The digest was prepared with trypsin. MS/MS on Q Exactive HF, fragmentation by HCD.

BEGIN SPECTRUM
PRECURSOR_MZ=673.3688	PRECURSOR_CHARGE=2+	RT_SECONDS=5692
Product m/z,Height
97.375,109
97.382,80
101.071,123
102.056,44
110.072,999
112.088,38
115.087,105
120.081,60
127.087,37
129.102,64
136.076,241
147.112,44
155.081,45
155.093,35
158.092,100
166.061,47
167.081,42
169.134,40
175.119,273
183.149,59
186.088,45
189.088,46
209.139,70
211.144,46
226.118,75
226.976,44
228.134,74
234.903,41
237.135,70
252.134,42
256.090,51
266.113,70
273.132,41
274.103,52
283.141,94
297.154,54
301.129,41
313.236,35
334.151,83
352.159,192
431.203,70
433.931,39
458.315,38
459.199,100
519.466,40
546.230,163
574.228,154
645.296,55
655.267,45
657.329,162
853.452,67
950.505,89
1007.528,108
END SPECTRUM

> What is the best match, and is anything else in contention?
1) LPQGPPVPAQADR (0.99)

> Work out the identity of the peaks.
175.119: y1, 657.329: y6, 101.071: imm Q, 1007.528: y10, 158.092: y1-NH3, 950.505: y9, 853.452: y8, 183.149: a2, 211.144: b2, 112.088: imm R-NH3